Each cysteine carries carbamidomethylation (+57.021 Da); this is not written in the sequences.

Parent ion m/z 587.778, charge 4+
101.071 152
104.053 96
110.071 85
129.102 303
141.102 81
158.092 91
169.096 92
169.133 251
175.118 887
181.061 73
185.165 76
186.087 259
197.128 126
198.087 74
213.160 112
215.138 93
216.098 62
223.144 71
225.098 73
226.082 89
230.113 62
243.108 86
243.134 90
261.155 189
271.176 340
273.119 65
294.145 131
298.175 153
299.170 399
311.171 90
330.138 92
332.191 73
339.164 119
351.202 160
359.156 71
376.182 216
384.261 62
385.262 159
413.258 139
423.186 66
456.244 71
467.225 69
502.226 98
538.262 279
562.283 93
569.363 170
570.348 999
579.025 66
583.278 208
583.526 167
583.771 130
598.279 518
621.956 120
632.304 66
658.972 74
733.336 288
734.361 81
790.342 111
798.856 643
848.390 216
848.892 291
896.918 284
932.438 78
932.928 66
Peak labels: 332.19 (y3) | 562.28 (y5) | 632.30 (y10²⁺) | 733.34 (y12²⁺) | 798.86 (y13²⁺) | 848.39 (y14²⁺) | 896.92 (y15²⁺) | 598.28 (y15³⁺) | 932.44 (y16²⁺) | 621.96 (y16³⁺) | 243.11 (b2) | 129.10 (y1-H2O) | 790.34 (y13-NH3²⁺) | 225.10 (b2-H2O) | 226.08 (b2-NH3) | 339.16 (b3-NH3) | 467.23 (b4-H2O) | 538.26 (b5-H2O) | 101.07 (a1) | 583.28 (parent-H2O⁴⁺) | 583.53 (parent-NH3⁴⁺) | 359.16 (int TEQ) | 104.05 (immonium M) | 583.77 (parent-NH3⁴⁺+i) | 848.89 (y14²⁺+i)
Peptide call: QNLEAPVMSDRECQKTEQGK (very likely, 90%)
Modified residues: only the fixed ones; Chemical formula: C94H158N30O36S2; Monoisotopic mass: 2347.0896 Da; Protein match: Probable inactive serine protease 37 (PRSS37, A4D1T9); Position in protein: 151-170; Measured neutral mass: 2347.083 Da

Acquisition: Sample source (organism): Homo sapiens. Sample details: material: ejaculated spermatozoa. The protein sample was treated with trypsin for digestion. Note that fragmentation was by HCD.